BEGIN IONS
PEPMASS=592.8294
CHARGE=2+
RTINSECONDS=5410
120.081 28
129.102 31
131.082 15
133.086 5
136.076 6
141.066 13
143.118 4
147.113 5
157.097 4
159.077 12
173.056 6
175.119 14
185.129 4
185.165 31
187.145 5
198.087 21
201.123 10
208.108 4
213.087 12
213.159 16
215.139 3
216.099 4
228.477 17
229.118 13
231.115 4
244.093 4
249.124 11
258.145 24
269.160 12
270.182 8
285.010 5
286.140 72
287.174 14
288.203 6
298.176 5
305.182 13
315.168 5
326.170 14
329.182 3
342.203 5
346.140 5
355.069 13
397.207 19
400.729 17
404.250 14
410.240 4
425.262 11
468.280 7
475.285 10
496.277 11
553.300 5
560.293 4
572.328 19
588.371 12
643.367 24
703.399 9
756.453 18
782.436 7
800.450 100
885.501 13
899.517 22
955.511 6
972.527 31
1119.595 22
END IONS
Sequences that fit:
1. DGIVPDIAVGTK [99%]
Mods: none
Formula: C52H89N13O18
Calculated monoisotopic mass: 1183.6449 Da
Explained intensity: 47%
Backbone bonds with an ion: 9 of 11
Residues whose order the peaks leave open: D1-G2, G10-T11
Assignments:
y1-H2O 129.10
y1 147.11
b2 173.06
a3 258.15
int GIV 270.18
b3 286.14
y3-H2O 287.17
y3 305.18
int PDI 326.17
int AVGT 329.18
int PDIA 397.21
y8++ 400.73
y4 404.25
y5 475.29
int PDIAV 496.28
int PDIAVG 553.30
y6 588.37
y7 703.40
y8-H2O 782.44
y8 800.45
y9 899.52
Likely interfering peptide: GTGVLVEFSELAFHLR [z=3] - b2 159.08, y1 175.12, b3 216.10, y2 288.20, b4 315.17, y3 425.26, y4 572.33, y5 643.37, y6 756.45, y8 972.53, y9 1119.60

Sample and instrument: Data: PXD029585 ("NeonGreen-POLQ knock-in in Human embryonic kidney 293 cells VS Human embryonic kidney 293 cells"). The sample analysed here came from Homo sapiens. The sample was digested using trypsin. Precursors were fragmented using HCD; instrument: Orbitrap Exploris 480.